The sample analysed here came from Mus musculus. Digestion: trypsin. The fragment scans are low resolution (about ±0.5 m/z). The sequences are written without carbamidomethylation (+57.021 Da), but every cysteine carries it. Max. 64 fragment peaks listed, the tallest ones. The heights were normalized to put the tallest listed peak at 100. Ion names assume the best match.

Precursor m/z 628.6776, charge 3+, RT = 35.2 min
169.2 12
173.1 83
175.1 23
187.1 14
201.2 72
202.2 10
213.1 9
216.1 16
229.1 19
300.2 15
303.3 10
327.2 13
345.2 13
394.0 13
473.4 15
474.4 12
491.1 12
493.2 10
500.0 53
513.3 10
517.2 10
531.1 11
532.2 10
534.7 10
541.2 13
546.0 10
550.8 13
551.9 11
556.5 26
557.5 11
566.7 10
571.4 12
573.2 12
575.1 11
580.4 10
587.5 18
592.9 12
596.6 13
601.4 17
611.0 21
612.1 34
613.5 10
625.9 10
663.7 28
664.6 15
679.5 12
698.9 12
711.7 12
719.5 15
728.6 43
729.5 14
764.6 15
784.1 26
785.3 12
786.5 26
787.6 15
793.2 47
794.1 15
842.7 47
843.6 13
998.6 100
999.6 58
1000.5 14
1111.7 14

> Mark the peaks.
173.1 [a2], 175.1 [y1], 201.2 [b2], 300.2 [b3], 303.3 [y2], 394.0 [y7 2+], 473.4 [y4], 500.0 [y9 2+], 556.5 [y10 2+], 601.4 [y5], 728.6 [y13 2+], 729.5 [y6], 786.5 [y7], 787.6 [y7 M+1], 793.2 [y14 2+], 842.7 [y15 2+], 998.6 [y9], 999.6 [y9 M+1], 1111.7 [y10]

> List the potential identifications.
SLVEESQLPDGKKGLQR (prob. 99%)